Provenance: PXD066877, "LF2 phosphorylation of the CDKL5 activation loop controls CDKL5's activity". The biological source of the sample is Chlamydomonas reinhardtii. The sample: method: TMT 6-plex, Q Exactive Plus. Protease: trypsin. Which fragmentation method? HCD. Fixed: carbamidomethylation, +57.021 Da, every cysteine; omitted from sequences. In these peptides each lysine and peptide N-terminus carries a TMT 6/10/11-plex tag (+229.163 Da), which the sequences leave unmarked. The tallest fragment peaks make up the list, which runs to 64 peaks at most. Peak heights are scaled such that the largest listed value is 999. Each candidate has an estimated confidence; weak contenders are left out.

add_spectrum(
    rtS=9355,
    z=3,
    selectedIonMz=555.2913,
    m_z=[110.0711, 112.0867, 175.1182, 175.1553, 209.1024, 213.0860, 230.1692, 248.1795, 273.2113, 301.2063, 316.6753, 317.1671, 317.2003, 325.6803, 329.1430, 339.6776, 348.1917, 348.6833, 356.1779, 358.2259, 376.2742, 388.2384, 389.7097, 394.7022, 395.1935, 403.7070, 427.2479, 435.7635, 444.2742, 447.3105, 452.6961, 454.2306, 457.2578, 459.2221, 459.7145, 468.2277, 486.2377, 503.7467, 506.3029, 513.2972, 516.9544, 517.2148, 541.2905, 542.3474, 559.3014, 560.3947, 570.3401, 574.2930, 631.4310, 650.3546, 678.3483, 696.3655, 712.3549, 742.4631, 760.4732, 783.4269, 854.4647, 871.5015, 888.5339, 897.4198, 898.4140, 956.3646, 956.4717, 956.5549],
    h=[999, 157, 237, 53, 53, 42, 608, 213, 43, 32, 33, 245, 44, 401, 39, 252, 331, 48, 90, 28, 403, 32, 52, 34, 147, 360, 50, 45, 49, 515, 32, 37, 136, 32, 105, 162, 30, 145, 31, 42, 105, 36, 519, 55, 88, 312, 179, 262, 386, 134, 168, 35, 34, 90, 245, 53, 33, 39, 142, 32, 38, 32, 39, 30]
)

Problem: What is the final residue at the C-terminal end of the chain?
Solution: Lysine, symbol K.

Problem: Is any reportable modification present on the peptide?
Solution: Yes - phosphorylation on S3.

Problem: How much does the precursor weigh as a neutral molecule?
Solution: The neutral mass is 1662.852 Da, from (m/z − 1.00728) × 3.

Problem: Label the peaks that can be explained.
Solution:
376.27  y1
447.31  y2
560.39  y3
631.43  y4
760.47  y5
888.53  y6
513.30  y7²⁺
301.21  b1
358.23  b2
452.70  b6²⁺
517.21  b7²⁺
742.46  y5-H2O
871.50  y6-NH3
435.76  y6-H2O²⁺
427.25  b3-H3PO4
541.29  b4-H3PO4
678.35  b5-H3PO4
339.68  b5-H3PO4²⁺
403.71  b6-H3PO4²⁺
468.23  b7-H3PO4²⁺
503.75  b8-H3PO4²⁺
273.21  a1
329.14  int QEA
110.07  imm. H
230.17  whole tag

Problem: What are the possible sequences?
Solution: AGS(ph)NHQEALAK
Est. probability: 99%

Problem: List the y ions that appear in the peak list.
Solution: y1, y2, y3, y4, y5, y6 and y7.

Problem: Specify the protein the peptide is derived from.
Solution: Voltage-gated Ca2+ channel, alpha subunit (CHLRE_17g720600v5, A0A2K3CQ96), residues 1988 to 1998.

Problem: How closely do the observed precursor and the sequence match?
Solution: The theoretical m/z is 555.2905, which gives an error of +1.5 ppm.